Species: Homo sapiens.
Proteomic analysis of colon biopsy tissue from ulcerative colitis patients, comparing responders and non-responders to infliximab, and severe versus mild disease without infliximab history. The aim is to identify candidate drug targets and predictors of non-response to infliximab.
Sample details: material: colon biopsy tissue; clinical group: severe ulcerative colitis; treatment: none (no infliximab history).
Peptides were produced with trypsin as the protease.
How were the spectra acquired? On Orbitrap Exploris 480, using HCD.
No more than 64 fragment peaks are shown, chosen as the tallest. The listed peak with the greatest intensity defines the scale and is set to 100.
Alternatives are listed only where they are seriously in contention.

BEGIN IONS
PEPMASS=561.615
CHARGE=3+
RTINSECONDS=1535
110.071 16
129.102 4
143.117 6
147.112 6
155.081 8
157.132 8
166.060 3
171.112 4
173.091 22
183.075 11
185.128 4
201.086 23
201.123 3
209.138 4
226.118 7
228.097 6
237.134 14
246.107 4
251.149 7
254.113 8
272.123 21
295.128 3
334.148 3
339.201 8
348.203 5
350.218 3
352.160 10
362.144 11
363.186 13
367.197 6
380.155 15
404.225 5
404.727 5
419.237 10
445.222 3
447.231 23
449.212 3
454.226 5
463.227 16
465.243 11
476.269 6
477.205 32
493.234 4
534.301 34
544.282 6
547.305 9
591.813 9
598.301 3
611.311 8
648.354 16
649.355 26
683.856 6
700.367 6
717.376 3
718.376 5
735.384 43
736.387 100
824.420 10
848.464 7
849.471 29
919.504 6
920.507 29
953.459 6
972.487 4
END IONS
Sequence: SSAAPSPLSSSLGTAGHR (60%) / none of these (40%)
Precursor neutral mass: 1681.823 Da
Marked peaks: 110.071 (immonium H), 591.813 (y12++), 228.097 (b3-H2O+), 683.856 (y14++), 972.487 (y10+), 246.107 (b3+), 598.301 (y6+)